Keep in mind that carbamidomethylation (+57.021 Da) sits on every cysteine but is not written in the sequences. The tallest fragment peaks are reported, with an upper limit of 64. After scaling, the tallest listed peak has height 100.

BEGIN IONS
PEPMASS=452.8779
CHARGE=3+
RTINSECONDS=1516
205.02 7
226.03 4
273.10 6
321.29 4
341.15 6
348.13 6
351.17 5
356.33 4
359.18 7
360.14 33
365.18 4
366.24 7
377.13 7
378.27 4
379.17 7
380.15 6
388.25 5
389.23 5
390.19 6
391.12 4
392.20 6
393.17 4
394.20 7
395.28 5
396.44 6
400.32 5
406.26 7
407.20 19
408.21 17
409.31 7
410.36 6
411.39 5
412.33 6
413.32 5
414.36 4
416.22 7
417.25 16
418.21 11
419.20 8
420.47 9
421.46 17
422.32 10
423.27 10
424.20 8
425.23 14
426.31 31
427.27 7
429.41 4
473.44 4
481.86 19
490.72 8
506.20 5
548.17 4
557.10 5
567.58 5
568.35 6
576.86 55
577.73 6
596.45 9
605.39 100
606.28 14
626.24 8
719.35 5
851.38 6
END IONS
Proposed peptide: FGGDEPQENHVK (secure, 99%)
Modified residues: none; Error: +0.9 ppm; Intensity explained: 41%; Bond coverage: 5 of 11; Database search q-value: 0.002; Protein: Protein kinase (TCDM_00860, V5BAT3); Organism: Trypanosoma cruzi; Stretches of unproven order: G3-D4, P6-Q7, E8-K12
Explained peaks: 605.39 [y11++]; 576.86 [y10++]; 426.31 [y7++]; 481.86 [y8-H2O++]; 417.25 [y7-H2O++]; 596.45 [y11-H2O++]; 626.24 [y5]; 359.18 [b4-H2O]; 377.13 [b4]; 205.02 [b2]; 851.38 [y7]; 506.20 [b5]

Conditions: Organism(s): Trypanosoma cruzi Dm28c. Conditions of this sample: strain: Dm28c; treatment: pull-down bait TcSub2. The digest was prepared with trypsin. These spectra were measured on LTQ Orbitrap XL ETD. Fragments were measured at unit resolution, so match them within 0.5 m/z.